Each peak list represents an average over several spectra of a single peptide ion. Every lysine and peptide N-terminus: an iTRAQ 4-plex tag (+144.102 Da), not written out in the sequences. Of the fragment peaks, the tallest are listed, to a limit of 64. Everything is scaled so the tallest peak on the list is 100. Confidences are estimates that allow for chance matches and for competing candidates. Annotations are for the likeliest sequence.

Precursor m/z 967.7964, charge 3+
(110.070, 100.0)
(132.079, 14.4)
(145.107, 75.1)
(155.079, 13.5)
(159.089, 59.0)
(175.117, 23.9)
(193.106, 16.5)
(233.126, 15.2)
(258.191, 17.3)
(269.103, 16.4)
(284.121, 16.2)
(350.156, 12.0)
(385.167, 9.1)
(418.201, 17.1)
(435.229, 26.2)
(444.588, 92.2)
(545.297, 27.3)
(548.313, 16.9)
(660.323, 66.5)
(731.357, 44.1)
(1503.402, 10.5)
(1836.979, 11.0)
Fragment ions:
ion	m/z
imm. H	110.07
whole tag	145.11
internal PG	155.08
imm. W	159.09
y1+	175.12
b1+	258.19
internal HM	269.10
internal DAP	284.12
internal PGET	385.17
y3-NH3+	418.20
y3+	435.23
b4+	545.30
y4+	548.31
b5+	660.32
b6+	731.36
Peptide: ITADDAPGETWHMVFSHQGEIPYR
Conf.: 90%
Elemental formula: C127[13C]3H189N34[15N]O39S
Calculated monoisotopic mass: 2900.3674 Da
Intensity explained: 75%
Backbone bonds with an ion: 7 of 23
Organism: Arabidopsis thaliana

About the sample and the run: Species sampled: Arabidopsis thaliana. Frag. method: HCD.